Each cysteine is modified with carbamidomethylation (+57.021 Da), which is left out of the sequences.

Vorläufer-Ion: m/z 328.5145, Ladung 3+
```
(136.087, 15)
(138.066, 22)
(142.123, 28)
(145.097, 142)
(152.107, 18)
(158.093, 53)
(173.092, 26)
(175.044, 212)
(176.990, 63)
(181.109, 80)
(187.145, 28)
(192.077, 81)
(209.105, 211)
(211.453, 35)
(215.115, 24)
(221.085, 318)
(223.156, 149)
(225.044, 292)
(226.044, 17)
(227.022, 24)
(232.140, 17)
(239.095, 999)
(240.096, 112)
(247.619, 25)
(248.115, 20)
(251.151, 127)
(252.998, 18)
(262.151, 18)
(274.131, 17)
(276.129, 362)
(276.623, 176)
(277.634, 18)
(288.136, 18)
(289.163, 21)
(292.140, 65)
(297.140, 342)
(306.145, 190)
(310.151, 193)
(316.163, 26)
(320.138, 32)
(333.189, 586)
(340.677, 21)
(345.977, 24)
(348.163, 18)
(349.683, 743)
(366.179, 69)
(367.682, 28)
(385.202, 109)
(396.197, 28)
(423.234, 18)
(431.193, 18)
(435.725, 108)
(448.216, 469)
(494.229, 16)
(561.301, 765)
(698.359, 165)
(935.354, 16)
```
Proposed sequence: LTAHLDTGR
Confidence: very strong
PTMs: none; Formula: C41H70N14O14; Monoisotopic mass: 982.5196 Da; Explained intensity: 54%; Bonds covered: 7 of 8; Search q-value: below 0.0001; Species: Brucella abortus; Neutral mass: 982.522 Da; Stretches of unproven order: G8-R9
Annotation:
m/z 145.097: internal-TA-CO
m/z 158.093: y1-NH3
m/z 173.092: internal-TA
m/z 181.109: internal-AH-CO
m/z 187.145: a2
m/z 209.105: internal-AH
m/z 215.115: y2-NH3
m/z 223.156: internal-HL-CO
m/z 232.140: y2
m/z 251.151: internal-HL
m/z 292.140: internal-TAH-H2O
m/z 310.151: internal-TAH
m/z 316.163: y3-NH3
m/z 333.189: y3
m/z 340.677: y6-H2O^2+
m/z 349.683: y6^2+
m/z 366.179: internal-HLD
m/z 385.202: y7^2+
m/z 423.234: b4
m/z 431.193: y4-NH3
m/z 435.725: y8^2+
m/z 448.216: y4
m/z 561.301: y5
m/z 698.359: y6

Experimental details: In terms of species, the sample is from Brucella abortus. The sample: strain: 104-M; material: cells. The sample was digested using trypsin. The experiment used Q Exactive as its mass spectrometer.